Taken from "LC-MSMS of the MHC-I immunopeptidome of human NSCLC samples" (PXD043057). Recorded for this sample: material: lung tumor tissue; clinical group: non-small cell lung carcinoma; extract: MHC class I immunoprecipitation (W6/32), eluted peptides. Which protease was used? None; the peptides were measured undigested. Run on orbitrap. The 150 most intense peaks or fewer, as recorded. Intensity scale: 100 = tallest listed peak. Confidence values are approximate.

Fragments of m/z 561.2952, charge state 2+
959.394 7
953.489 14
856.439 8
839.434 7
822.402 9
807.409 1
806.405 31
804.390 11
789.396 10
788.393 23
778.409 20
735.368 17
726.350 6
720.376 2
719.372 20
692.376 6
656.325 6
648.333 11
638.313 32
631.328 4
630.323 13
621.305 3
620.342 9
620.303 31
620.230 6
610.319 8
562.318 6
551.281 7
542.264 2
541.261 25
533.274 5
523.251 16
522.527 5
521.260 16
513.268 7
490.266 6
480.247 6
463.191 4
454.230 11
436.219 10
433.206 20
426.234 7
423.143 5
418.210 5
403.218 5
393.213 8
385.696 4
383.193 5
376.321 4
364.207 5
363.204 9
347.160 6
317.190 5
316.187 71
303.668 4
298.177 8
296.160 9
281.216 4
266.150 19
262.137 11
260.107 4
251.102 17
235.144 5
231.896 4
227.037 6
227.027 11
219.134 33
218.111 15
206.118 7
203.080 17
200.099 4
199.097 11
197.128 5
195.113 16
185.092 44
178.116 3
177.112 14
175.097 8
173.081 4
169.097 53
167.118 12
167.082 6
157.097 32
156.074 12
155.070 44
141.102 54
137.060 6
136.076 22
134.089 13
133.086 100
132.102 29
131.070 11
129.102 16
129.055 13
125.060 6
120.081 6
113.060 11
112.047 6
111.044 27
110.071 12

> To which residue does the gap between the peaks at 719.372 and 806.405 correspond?
It works out to 87.033, which fits serine (S) (residue mass 87.032).

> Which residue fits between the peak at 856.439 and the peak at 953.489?
Measured gap 97.050 versus residue mass 97.053: a match to proline (P).

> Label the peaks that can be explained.
y(1) at 132.102; a(2) at 141.102; b(2) at 169.097; y(2) at 219.134; b(3) at 266.150; internal PPT at 296.160; y(3)-H2O at 298.177; y(3) at 316.187; y(3) M+1 at 317.190; b(4) at 363.204; internal PPTS at 383.193; internal PPPT at 393.213; y(4) at 403.218; internal PPTSA at 454.230; internal PPPTS at 480.247; internal PPPPT at 490.266; internal PPTSAS at 541.261; internal PPTSAS M+1 at 542.264; internal PPPTSA at 551.281; a(7) at 620.342; b(7)-H2O at 630.323; b(7)-H2O M+1 at 631.328; b(7) at 648.333; b(8) at 719.372; b(8) M+1 at 720.376; a(9) at 778.409; b(9)-H2O at 788.393; b(9)-H2O M+1 at 789.396; b(9) at 806.405; b(9) M+1 at 807.409; y(9) at 856.439; y(10) at 953.489

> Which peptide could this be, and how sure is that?
APPPPTSASPSL
Probability: 99%
Runners-up: -